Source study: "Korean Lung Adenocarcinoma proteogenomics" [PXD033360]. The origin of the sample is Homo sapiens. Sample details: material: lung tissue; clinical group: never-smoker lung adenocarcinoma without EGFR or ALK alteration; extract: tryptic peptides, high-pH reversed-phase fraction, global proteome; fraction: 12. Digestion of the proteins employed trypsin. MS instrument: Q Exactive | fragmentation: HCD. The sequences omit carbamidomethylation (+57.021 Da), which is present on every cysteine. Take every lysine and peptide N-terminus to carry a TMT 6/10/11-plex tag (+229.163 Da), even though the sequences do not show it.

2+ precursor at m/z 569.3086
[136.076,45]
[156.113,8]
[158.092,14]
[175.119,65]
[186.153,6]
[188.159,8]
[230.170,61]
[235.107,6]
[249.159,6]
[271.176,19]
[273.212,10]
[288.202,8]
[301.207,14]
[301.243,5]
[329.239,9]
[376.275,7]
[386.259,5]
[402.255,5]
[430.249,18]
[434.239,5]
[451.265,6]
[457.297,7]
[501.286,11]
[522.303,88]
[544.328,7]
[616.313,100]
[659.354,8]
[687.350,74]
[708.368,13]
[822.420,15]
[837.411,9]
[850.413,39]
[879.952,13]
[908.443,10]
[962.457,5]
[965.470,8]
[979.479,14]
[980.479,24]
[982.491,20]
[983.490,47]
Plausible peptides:
1. AEADAYIR	firm, 99%
Calculated mass: 1136.6029 Da | Precursor mass error: -0.2 ppm | Bonds covered: 7 of 7 | Precursor neutral mass: 1136.603 Da
Interpreted peaks: {"y1": 175.12, "y2": 288.20, "y3": 451.27, "y4": 522.30, "y6": 708.37, "y7": 837.41, "b1": 301.21, "b2": 430.25, "b3": 501.29, "b4": 616.31, "b5": 687.35, "b6": 850.41, "y1-NH3": 158.09, "y2-NH3": 271.18, "y3-NH3": 434.24, "a1": 273.21, "a2": 402.26, "a5": 659.35, "a6": 822.42, "internal AY": 235.11, "immonium Y": 136.08, "intact tag": 230.17}